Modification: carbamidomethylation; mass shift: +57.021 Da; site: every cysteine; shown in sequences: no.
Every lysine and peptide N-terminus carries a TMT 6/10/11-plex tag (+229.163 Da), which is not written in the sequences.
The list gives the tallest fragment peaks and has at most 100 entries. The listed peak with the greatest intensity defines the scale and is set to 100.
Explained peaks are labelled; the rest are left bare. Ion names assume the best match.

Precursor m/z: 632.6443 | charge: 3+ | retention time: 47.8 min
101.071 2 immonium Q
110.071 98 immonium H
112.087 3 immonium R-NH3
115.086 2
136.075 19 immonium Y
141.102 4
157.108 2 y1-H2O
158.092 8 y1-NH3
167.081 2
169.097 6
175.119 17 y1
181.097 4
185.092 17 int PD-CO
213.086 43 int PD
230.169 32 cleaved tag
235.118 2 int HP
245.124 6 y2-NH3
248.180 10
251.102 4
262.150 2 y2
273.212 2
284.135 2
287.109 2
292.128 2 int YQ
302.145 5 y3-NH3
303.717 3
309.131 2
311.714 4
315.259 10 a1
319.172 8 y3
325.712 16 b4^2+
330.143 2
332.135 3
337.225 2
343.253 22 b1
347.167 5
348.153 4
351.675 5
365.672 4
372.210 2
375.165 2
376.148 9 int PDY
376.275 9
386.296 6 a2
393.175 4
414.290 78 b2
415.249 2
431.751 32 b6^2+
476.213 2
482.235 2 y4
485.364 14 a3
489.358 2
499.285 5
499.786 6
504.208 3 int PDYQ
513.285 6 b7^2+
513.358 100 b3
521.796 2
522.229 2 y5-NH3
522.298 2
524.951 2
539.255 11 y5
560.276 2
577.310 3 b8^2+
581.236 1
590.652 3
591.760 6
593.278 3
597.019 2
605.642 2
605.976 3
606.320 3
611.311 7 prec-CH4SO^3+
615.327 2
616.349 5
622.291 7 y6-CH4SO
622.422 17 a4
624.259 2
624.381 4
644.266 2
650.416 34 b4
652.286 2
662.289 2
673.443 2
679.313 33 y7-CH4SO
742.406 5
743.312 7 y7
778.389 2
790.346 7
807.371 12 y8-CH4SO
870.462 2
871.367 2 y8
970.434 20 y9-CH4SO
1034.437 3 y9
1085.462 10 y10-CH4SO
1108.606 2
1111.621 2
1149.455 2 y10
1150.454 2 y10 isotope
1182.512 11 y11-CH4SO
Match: IAVHPDYQGM[Oxidation]GYGSR 99%
Modified residues: oxidation on M10
Calculated mass: 1894.9199 Da
Explained intensity: 81%
Bond coverage: 13 of 14
Organism: Mus musculus
Precursor neutral mass: 1894.911 Da
Order not shown by the fragments: G9-M10

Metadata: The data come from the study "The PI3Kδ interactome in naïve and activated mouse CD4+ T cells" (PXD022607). The specimen is from Mus musculus. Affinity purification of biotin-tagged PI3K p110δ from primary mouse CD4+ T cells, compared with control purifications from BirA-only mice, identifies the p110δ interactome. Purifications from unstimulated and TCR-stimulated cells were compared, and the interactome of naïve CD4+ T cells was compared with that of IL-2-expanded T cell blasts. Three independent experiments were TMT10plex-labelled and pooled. Sample conditions: material: CD4+ T cell blasts; extract: streptavidin affinity purification; mixed: p110δ-AviTag vs control pull-down, unstimulated vs TCR-stimulated. Protease: trypsin. Recorded with HCD fragmentation (instrument: Q Exactive Plus).